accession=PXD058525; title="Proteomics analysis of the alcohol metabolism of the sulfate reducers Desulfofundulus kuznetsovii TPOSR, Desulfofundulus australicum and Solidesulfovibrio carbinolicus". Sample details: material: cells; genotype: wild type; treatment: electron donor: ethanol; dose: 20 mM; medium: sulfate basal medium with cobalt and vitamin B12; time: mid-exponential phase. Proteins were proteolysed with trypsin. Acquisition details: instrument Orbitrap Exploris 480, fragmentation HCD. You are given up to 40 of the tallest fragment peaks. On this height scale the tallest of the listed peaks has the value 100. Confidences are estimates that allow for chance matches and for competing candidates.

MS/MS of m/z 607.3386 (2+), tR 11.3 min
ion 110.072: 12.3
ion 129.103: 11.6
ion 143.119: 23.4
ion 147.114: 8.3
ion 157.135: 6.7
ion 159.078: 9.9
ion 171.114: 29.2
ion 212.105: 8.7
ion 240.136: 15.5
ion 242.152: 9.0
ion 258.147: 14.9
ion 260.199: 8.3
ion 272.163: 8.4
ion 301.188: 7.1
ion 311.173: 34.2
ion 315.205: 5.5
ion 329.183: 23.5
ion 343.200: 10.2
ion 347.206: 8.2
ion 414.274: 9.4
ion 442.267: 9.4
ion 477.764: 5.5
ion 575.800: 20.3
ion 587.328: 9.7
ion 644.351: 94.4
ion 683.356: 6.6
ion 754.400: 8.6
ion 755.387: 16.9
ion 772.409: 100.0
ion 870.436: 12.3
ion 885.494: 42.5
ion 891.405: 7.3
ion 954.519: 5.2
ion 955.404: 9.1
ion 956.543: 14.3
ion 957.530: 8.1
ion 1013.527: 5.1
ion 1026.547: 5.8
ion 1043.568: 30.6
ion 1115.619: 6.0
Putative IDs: {"VASAIQGGNRVAA": "99%"}
Modifications: none
Elemental formula: C50H88N18O17
Theoretical neutral mass: 1212.6575 Da
Precursor mass error: +4.3 ppm
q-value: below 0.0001
Residues the ladder does not order: V1-A2, G8-R10, V11-A13
Matched peaks:
587.328  y6
644.351  y7
772.409  y8
885.494  y9
956.543  y10
1043.568  y11
171.114  b2
258.147  b3
329.183  b4
442.267  b5
954.519  b10
477.764  b10(2+)
242.152  y3-H2O
755.387  y8-NH3
1026.547  y11-NH3
240.136  b3-H2O
311.173  b4-H2O
143.119  a2
301.188  a4
414.274  a5
159.078  int AS
272.163  int SAI
343.200  int ASAI